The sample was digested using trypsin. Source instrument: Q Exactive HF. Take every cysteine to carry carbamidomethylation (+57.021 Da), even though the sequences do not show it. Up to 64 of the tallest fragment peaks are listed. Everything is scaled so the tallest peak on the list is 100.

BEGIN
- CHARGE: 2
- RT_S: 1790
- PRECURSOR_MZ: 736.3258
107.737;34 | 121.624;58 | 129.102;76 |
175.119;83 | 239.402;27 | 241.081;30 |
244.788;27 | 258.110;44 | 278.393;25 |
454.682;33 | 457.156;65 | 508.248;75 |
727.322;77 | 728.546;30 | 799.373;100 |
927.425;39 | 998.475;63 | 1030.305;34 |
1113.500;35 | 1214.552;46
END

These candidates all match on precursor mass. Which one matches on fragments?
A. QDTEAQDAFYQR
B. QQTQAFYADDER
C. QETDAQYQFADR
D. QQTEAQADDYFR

QETDAQYQFADR, option C. Matched b and y ions stand at 4 for A, 1 for B, 8 for C and 1 for D.

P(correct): 99%
Interpreted peaks:
| m/z | ion |
|---|---|
| 175.12 | y1 |
| 508.25 | y4 |
| 799.37 | y6 |
| 927.43 | y7 |
| 998.48 | y8 |
| 1113.50 | y9 |
| 1214.55 | y10 |
| 258.11 | b2 |
| 241.08 | b2-NH3 |
| 457.16 | b4-NH3 |
| 727.32 | p-H2O++ |